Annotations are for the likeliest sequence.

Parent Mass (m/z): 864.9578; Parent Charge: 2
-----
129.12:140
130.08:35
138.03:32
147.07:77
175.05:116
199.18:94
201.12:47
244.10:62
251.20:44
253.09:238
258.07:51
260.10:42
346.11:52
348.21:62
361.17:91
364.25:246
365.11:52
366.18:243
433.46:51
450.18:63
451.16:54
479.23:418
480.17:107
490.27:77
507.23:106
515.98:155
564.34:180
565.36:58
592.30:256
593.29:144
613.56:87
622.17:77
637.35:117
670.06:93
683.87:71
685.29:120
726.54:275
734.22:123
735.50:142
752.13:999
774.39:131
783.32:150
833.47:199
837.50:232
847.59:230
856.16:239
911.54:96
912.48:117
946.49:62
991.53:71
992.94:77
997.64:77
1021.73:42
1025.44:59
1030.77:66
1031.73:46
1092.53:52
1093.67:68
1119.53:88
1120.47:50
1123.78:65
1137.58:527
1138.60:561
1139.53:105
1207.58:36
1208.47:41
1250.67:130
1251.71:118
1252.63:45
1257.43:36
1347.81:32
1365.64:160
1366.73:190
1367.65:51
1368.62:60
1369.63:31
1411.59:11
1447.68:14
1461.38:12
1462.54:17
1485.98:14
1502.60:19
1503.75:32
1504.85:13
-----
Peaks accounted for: 129.12 [y_1-H2O]; 147.07 [y_1]; 199.18 [a_2]; 260.10 [y_2]; 346.11 [b_3-H2O]; 361.17 [y_3]; 364.25 [b_3]; 365.11 [b_3 iso1]; 479.23 [b_4]; 480.17 [b_4 iso1]; 490.27 [y_4]; 564.34 [a_5]; 592.30 [b_5]; 637.35 [y_5]; 735.50 [b_12(2+)]; 752.13 [y_12(2+)]; 774.39 [y_6]; 856.16 [parent-H2O(2+)]; 911.54 [y_7]; 1092.53 [b_9]; 1119.53 [y_9-H2O]; 1137.58 [y_9]; 1250.67 [y_10]; 1251.71 [y_10 iso1]; 1365.64 [y_11]; 1368.62 [b_11]; 1369.63 [b_11 iso1]
Proposed peptides:
* LIHDLPEHHFETLK [0.99]
Elemental formula: C80H121N21O22 | Theoretical neutral mass: 1727.8995 Da | Mass error: +0.9 ppm | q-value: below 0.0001 | Taxon: Mus musculus | Measured neutral mass: 1727.901 Da | Residues whose order the peaks leave open: P6-E7

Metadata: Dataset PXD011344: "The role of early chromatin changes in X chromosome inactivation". Derived from Mus musculus. The study examines the order of chromatin and transcription changes during X chromosome loss of activity, induced by doxycycline-driven Xist expression in female mouse embryonic stem cells. To find HDAC3 interaction partners, anti-FLAG immunoprecipitations from endogenously 3xFLAG-tagged HDAC3 cells were compared with untagged parental cells by label-free mass spectrometry, in five replicates each. Sample details: strain: TX1072 female embryonic stem cell line or derived clone; material: embryonic stem cell nuclear extract; extract: anti-FLAG immunoprecipitation, on-bead digest. Enzyme: trypsin. Data were collected with HCD fragmentation on Orbitrap Fusion. Expect fragment mass errors of up to 0.5 m/z.